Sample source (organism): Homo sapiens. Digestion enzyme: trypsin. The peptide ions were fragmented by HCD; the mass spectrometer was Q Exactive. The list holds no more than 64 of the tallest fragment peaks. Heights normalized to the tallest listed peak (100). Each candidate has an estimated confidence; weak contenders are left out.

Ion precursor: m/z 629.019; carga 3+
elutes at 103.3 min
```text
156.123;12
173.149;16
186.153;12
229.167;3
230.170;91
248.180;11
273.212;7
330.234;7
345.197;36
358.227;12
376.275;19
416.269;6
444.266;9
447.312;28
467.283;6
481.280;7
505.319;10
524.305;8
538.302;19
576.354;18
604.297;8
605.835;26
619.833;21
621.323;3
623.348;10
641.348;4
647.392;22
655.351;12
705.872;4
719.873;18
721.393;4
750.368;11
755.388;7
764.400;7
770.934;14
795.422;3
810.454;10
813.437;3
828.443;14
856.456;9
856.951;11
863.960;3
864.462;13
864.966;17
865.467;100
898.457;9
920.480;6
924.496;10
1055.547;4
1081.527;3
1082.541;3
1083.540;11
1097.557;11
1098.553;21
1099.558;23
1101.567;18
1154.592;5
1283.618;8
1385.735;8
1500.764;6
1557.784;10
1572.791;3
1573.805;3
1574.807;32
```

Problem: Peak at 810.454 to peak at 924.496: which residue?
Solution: Peak-to-peak difference 114.042; matches asparagine (N), residue mass 114.043.

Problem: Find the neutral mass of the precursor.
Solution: 1884.035 Da, where the mass equals 3 times (m/z − 1.00728).

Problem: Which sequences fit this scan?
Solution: (tmt)-DVC(cam)K(tmt)NYAEAK(tmt), probability 99%

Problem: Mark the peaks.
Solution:
376.275,y1
447.312,y2
576.354,y3
647.392,y4
810.454,y5
924.496,y6
721.393,y8(2+)
770.934,y9(2+)
345.197,b1
444.266,b2
604.297,b3
481.280,b4(2+)
538.302,b5(2+)
619.833,b6(2+)
655.351,b7(2+)
719.873,b8(2+)
755.388,b9(2+)
416.269,a2
623.348,parent-17(3+)
230.170,whole tag

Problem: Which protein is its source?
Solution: Albumin (ALB, P02768), residues 338 to 347.

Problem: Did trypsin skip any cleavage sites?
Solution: Yes, 1: after K4.

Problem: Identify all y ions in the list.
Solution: y1, y2, y3, y4, y5, y6, y8 and y9.

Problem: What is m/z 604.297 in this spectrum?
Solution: Ion b3 is the peak at m/z 604.297: the first 3 residues (DVC), charge 1+.